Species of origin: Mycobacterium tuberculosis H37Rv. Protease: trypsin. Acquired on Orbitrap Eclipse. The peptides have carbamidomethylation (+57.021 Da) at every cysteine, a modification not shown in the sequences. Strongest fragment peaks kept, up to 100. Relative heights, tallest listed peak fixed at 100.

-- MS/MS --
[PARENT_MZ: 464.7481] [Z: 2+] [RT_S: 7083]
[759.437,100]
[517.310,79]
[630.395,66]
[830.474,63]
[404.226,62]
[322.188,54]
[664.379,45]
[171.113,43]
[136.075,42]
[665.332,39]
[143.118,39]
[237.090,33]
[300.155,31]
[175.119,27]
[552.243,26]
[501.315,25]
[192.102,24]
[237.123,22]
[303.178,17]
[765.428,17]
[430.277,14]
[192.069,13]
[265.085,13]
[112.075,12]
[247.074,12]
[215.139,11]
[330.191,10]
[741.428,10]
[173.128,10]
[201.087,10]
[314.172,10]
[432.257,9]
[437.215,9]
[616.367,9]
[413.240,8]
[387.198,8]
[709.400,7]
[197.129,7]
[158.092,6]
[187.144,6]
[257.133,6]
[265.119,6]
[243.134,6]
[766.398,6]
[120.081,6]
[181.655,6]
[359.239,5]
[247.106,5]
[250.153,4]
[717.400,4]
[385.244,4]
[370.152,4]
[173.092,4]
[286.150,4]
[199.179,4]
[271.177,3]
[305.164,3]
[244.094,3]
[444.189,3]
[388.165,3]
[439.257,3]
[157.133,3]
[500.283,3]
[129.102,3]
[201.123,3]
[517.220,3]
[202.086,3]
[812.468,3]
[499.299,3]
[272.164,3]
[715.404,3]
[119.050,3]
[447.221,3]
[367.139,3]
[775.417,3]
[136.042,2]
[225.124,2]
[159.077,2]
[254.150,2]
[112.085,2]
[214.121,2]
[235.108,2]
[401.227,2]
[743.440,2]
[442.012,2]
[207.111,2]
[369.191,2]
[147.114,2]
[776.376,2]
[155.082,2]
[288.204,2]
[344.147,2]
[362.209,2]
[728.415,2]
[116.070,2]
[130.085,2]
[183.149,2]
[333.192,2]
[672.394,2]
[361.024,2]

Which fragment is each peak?
| m/z | ion |
|---|---|
| 175.119 | y1 |
| 288.204 | y2 |
| 359.239 | y3 |
| 430.277 | y4 |
| 501.315 | y5 |
| 664.379 | y6 |
| 765.428 | y7 |
| 265.119 | b2 |
| 158.092 | y1-NH3 |
| 271.177 | y2-NH3 |
| 247.106 | b2-H2O |
| 552.243 | b5-H2O |
| 237.123 | a2 |
| 136.075 | Y immonium |

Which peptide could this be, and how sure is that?
YTYAAALR (prob. 0.99)
Likely co-fragmented peptide: VAELITGAR, 2+, precursor 465.27. Ions: b2 171.113, b3 300.155, y3 303.178, y4 404.226, b4 413.240, y5 517.310, y6 630.395, y7 759.437, y8 830.474